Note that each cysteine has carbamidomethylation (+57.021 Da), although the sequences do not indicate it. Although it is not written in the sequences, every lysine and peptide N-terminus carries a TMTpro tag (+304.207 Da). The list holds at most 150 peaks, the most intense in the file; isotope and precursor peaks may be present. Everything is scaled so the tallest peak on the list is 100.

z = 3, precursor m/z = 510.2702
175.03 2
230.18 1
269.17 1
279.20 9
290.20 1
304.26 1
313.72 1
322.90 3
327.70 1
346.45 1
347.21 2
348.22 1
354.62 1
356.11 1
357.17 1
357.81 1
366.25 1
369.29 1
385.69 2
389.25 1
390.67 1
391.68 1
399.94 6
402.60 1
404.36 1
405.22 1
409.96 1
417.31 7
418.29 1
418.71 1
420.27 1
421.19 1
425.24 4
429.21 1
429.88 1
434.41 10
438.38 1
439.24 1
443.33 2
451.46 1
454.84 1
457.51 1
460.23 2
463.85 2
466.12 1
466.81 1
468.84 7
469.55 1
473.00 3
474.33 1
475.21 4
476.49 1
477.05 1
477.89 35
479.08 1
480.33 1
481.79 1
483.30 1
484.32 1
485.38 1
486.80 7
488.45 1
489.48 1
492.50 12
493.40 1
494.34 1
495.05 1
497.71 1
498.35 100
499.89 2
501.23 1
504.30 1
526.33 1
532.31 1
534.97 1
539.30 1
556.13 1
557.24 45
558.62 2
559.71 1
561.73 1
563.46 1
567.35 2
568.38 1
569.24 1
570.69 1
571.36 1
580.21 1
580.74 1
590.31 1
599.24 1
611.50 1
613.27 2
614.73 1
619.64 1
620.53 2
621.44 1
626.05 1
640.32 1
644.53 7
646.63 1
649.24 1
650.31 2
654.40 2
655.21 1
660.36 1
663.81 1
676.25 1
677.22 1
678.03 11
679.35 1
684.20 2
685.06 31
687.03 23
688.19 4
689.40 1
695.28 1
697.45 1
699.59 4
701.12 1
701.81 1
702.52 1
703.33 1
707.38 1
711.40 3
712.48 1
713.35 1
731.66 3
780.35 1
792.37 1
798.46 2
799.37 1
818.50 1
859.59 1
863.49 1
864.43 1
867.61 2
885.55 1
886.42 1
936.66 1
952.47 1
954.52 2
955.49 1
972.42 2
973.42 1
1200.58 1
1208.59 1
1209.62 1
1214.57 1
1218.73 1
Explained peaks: 279.20 [y5++] | 322.90 [y6++] | 434.41 [b6-H2O++] | 460.23 [y4] | 477.89 [b7-H2O++] | 486.80 [b7++] | 557.24 [y5] | 644.53 [y6] | 678.03 [b11++] | 711.40 [b4] | 712.48 [b4 isotope] | 798.46 [b5] | 799.37 [b5 isotope] | 972.42 [b7] | 973.42 [b7 isotope]
Candidate peptides:
#1 VYSGSSSPAVDR | near certain
Elemental formula: C59[13C]7H106N16[15N]2O23 | Monoisotopic mass: 1527.7854 Da | Mass error: +2.2 ppm | Matched intensity: 32% | Bonds covered: 6 of 11 | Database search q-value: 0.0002 | Protein's organism: Mus musculus

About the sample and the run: Source species: Mus musculus. The enzyme used for digestion was trypsin. Instrument used: Orbitrap Eclipse. Fragmentation used: CID. Fragments were measured at unit resolution, so match them within 0.5 m/z.